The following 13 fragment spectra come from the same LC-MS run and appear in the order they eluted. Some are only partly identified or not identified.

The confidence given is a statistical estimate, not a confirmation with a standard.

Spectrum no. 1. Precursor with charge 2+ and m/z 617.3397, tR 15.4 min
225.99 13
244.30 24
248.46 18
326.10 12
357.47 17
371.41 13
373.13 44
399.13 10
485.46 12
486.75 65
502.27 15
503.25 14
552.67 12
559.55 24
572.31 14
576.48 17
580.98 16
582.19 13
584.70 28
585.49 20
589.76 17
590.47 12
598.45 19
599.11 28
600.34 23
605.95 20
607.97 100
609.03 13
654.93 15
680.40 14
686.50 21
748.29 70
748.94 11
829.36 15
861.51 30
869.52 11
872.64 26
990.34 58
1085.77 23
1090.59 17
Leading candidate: DKEISVTVSQK, high
Precursor mass error: +2.9 ppm; Explained intensity: 46%; Species: Trichococcus patagoniensis
Labelled peaks:
* 748.29 = y7
* 861.51 = y8 +I
* 990.34 = y9 +E
* 244.30 = b2 +DK
* 373.13 = b3 +E
* 872.64 = b8
* 486.75 = y9-18^2+
* 225.99 = b2-18
* 607.97 = precursor-18^2+

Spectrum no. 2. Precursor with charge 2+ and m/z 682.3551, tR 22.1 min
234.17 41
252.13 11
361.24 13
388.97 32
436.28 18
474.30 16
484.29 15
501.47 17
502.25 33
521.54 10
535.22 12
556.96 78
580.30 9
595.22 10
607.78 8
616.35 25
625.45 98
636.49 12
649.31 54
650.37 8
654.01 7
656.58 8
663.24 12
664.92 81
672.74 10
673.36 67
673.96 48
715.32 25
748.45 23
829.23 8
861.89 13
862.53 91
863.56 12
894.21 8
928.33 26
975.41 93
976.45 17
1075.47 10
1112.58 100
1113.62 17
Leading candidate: GGHHLNVNVFNR, high
Precursor mass error: +3.8 ppm; Explained intensity: 79%; Species: Trichococcus patagoniensis
Labelled peaks:
* 436.28 = y3 +FNR
* 535.22 = y4 +V
* 649.31 = y5 +N
* 748.45 = y6 +V
* 862.53 = y7 +N
* 975.41 = y8 +L
* 1112.58 = y9 +H
* 556.96 = y9^2+
* 625.45 = y10^2+ +H
* 654.01 = y11^2+ +G
* 252.13 = b3 +GGH
* 388.97 = b4 +H
* 502.25 = b5 +L
* 616.35 = b6 +N
* 715.32 = b7 +V
* 829.23 = b8 +N
* 928.33 = b9 +V
* 1075.47 = b10 +F
* 234.17 = b3-18
* 484.29 = b5-18
* 361.24 = a4
* 474.30 = a5
* 673.36 = precursor-18^2+
* 650.37 = y5 M+1
* 863.56 = y7 M+1
* 976.45 = y8 M+1
* 1113.62 = y9 M+1

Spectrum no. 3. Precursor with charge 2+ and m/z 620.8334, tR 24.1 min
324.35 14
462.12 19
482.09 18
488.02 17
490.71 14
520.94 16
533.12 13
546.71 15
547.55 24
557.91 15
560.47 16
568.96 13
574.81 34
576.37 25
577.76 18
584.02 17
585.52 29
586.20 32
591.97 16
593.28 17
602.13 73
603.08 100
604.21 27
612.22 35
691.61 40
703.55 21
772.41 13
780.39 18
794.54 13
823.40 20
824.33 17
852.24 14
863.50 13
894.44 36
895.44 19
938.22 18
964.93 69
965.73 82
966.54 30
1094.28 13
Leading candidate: FKADEAYLVGK, high
Precursor mass error: +1.9 ppm; Explained intensity: 19%; Species: Trichococcus patagoniensis
Labelled peaks:
* 894.44 = y8
* 965.73 = y9 +A
* 462.12 = b4
* 938.22 = b8
* 895.44 = y8 M+1
* 966.54 = y9 M+1

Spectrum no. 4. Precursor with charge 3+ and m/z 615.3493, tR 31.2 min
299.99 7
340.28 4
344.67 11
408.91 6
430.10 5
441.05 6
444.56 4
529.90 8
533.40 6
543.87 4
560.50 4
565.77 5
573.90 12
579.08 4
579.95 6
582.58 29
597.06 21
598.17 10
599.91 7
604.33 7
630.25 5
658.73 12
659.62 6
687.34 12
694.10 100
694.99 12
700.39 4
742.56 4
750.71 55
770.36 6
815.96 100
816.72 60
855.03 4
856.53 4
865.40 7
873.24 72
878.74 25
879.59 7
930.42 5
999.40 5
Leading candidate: VNMLAAVSKDKLEQGLK, high
Precursor mass error: +1.3 ppm; Explained intensity: 57%; Species: Trichococcus patagoniensis
Labelled peaks:
* 573.90 = y5
* 687.34 = y6 +L
* 658.73 = y12^2+
* 694.10 = y13^2+ +A
* 750.71 = y14^2+ +L
* 815.96 = y15^2+ +M
* 873.24 = y16^2+ +N
* 344.67 = b3 +VNM
* 599.91 = b6 +LAA
* 579.08 = b11^2+

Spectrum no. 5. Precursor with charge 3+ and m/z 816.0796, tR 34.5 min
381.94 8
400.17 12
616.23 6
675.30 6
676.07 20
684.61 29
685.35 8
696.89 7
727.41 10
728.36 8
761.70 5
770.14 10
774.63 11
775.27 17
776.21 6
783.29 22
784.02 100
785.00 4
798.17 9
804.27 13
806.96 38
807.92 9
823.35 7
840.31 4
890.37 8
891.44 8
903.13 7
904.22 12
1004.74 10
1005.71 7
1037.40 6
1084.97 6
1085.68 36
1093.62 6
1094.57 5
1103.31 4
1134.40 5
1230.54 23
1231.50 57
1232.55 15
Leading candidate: QLLDRVDVDTEC[+57.0215]EQLKEDLK, low
Labelled peaks:
* 696.89 = y11^2+
* 804.27 = y13^2+ +VD
* 1103.31 = y18^2+
* 840.31 = b7
* 727.41 = y6-18
* 823.35 = b7-17
* 1084.97 = b18-18^2+

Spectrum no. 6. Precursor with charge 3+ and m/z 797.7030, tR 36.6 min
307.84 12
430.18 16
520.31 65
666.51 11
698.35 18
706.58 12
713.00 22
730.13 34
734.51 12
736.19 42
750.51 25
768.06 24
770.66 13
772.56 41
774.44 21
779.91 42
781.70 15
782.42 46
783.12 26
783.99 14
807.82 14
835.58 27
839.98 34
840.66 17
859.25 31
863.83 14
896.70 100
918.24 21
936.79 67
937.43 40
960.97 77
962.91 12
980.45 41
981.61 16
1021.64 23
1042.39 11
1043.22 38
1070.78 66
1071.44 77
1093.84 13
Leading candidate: SYGYELDPELDEFYTEHRK, fairly high
Precursor mass error: +7.1 ppm; Explained intensity: 36%; Species: Trichococcus patagoniensis
Labelled peaks:
* 980.45 = y7
* 782.42 = y12^2+
* 839.98 = y13^2+ +D
* 896.70 = y14^2+ +L
* 960.97 = y15^2+ +E
* 1042.39 = y16^2+ +Y
* 1071.44 = y17^2+ +G
* 706.58 = b12^2+
* 779.91 = b13^2+ +F
* 981.61 = y7 M+1

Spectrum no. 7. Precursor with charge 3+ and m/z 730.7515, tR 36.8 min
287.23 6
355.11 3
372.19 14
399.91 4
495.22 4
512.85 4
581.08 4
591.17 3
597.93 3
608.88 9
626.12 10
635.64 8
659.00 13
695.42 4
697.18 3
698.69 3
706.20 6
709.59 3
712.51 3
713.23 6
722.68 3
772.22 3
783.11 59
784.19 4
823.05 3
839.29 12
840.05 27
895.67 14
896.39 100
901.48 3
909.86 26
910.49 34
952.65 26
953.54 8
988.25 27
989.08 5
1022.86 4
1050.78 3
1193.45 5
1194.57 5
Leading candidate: TNAILLPHIIRYNAIDPQK, fairly high
Precursor mass error: +0.3 ppm; Explained intensity: 65%; Species: Trichococcus patagoniensis
Labelled peaks:
* 372.19 = y3 +PQK
* 608.88 = y10^2+
* 783.11 = y13^2+ +PHI
* 839.29 = y14^2+ +L
* 896.39 = y15^2+ +L
* 952.65 = y16^2+ +I
* 988.25 = y17^2+ +A
* 659.00 = y17^3+
* 399.91 = b4
* 626.12 = b6 +LL
* 910.49 = b16^2+
* 706.20 = b7-17

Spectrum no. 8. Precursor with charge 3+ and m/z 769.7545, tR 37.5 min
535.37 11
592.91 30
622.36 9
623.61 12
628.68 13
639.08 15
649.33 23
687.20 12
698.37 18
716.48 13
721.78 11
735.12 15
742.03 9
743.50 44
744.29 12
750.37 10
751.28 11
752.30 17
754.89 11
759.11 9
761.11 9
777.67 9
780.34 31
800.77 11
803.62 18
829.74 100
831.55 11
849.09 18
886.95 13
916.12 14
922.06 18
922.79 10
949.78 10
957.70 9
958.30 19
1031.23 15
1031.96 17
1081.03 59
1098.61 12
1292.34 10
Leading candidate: TAELINHPEVAVVLATGGAAM[+15.9949]VK, fairly high
Precursor mass error: +4.9 ppm; Explained intensity: 46%; Species: Trichococcus patagoniensis
Labelled peaks:
* 535.37 = y5
* 649.33 = y7 +GG
* 750.37 = y8 +T
* 716.48 = y15^2+
* 743.50 = b14^2+
* 829.74 = b16^2+ +AT
* 886.95 = b18^2+ +GG
* 922.79 = b19^2+ +A
* 958.30 = b20^2+ +A
* 1031.96 = b21^2+ +M[+15.9949]
* 1081.03 = b22^2+ +V
* 735.12 = b14-18^2+

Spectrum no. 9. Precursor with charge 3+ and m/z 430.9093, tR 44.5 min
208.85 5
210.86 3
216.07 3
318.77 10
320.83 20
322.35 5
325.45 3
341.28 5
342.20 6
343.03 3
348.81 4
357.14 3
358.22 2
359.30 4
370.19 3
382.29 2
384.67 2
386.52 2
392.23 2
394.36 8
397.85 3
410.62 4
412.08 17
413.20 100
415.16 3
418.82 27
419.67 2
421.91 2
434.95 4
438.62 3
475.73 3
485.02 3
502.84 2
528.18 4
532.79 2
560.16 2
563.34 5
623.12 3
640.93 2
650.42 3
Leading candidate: GNSGVILSQLFR, fairly high
Precursor mass error: -2.4 ppm; Explained intensity: 13%; Species: Trichococcus patagoniensis
Labelled peaks:
* 563.34 = y4
* 650.42 = y5 +S
* 382.29 = y6^2+ +L
* 415.16 = b5
* 528.18 = b6 +I
* 320.83 = b7^2+ +L

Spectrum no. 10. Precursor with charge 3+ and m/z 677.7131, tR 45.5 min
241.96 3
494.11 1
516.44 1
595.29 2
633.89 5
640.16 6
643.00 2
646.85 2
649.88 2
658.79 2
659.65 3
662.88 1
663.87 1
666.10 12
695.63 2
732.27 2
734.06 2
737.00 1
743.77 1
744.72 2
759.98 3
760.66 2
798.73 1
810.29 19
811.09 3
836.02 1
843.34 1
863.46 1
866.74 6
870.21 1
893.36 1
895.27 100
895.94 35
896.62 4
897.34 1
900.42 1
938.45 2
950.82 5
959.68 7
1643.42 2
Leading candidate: IQGITEQILTEALM[+15.9949]QAKK, fairly high
Precursor mass error: +4.6 ppm; Explained intensity: 53%; Species: Trichococcus patagoniensis
Labelled peaks:
* 695.63 = y12^2+
* 759.98 = y13^2+ +E
* 810.29 = y14^2+ +T
* 895.27 = y16^2+ +GI
* 959.68 = y17^2+ +Q
* 241.96 = b2 +IQ

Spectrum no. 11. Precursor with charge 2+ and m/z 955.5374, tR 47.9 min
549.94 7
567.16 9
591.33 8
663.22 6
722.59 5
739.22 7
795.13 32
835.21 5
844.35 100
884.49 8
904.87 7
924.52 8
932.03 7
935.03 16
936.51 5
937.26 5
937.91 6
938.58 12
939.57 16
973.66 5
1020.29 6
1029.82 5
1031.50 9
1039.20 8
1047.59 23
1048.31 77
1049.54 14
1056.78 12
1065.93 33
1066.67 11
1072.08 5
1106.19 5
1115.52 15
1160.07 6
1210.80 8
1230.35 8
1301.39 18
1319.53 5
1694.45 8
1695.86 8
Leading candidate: ILNLLIDGTIPGVETEGR, fairly high
Precursor mass error: +4.3 ppm; Explained intensity: 37%; Species: Trichococcus patagoniensis
Labelled peaks:
* 591.33 = y5
* 844.35 = y8 +PGV
* 1115.52 = y11 +GTI
* 1230.35 = y12 +D
* 567.16 = b5
* 795.13 = b7 +ID
* 1066.67 = b10 +GTI
* 1319.53 = b13 +PGV
* 939.57 = y9-18
* 936.51 = b9-17

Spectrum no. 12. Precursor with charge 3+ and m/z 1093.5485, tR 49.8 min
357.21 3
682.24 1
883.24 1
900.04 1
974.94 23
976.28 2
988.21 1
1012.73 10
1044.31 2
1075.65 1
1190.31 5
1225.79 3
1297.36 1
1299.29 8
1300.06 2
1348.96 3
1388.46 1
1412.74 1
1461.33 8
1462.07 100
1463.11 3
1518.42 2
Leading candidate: NEIPEVFAGDIAAAVGLKDTTTGDTLC[+57.0215]DEKK, fairly high
Precursor mass error: +6.5 ppm; Explained intensity: 85%; Species: Trichococcus patagoniensis
Labelled peaks:
* 1190.31 = y23^2+
* 1225.79 = y24^2+ +A
* 1299.29 = y25^2+ +F
* 1348.96 = y26^2+ +V
* 1462.07 = y28^2+ +PE
* 974.94 = y28^3+
* 1012.73 = y29^3+ +I
* 357.21 = b3 +NEI
* 682.24 = b6 +PEV

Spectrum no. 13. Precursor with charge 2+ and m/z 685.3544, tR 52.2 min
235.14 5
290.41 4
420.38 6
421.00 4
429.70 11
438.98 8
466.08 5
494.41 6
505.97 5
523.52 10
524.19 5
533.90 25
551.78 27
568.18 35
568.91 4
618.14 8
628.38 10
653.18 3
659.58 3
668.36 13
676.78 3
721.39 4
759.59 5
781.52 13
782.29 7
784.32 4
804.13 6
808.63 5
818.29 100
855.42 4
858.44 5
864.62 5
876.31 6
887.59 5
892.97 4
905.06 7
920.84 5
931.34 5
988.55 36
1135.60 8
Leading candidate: SFFGLPNLDGFR, high
Precursor mass error: +8.5 ppm; Explained intensity: 52%; Species: Trichococcus patagoniensis
Labelled peaks:
* 721.39 = y6
* 818.29 = y7 +P
* 931.34 = y8 +L
* 466.08 = y8^2+
* 988.55 = y9 +G
* 1135.60 = y10 +F
* 568.18 = y10^2+
* 235.14 = b2 +SF
* 438.98 = b4 +FG
* 876.31 = b8
* 421.00 = b4-18
* 858.44 = b8-18
* 524.19 = a5

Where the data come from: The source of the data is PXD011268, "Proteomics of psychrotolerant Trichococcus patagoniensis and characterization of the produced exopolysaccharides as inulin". The biological material was derived from Trichococcus patagoniensis. Sample conditions: strain: DSM 18806T; material: cells; treatment: growth at 30 °C; extract: French press lysate, in-gel tryptic digest; fraction: gel slice a. The peptides come from proteins digested with trypsin. MS instrument: LTQ Orbitrap | fragmentation: CID. MS2 resolution: low (0.5 m/z tolerance).